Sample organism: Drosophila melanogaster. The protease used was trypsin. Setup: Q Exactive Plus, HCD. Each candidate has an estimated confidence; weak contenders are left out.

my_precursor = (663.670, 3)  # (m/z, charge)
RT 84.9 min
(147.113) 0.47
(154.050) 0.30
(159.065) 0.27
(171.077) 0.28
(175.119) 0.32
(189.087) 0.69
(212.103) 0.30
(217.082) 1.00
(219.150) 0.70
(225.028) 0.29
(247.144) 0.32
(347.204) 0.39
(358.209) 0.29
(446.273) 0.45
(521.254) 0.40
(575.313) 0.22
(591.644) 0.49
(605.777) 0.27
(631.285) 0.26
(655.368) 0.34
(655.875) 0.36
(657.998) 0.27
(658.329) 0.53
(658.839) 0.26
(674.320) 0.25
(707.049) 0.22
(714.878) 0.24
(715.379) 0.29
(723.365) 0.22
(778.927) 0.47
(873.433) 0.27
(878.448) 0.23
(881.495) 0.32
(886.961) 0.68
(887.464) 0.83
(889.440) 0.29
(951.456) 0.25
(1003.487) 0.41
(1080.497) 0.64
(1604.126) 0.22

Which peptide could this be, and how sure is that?
SESEKLAQLNSKYNSYK - 99%

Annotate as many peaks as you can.
217.08 → b2
887.46 → y15++ 13C
189.09 → a2
886.96 → y15++
658.33 → y11++
591.64 → y15+++
147.11 → y1
778.93 → y13++
1003.49 → y8
715.38 → y12++ 13C
889.44 → y7
873.43 → b8
658.00 → prec-NH3+++
674.32 → y5
714.88 → y12++
878.45 → y15-NH3++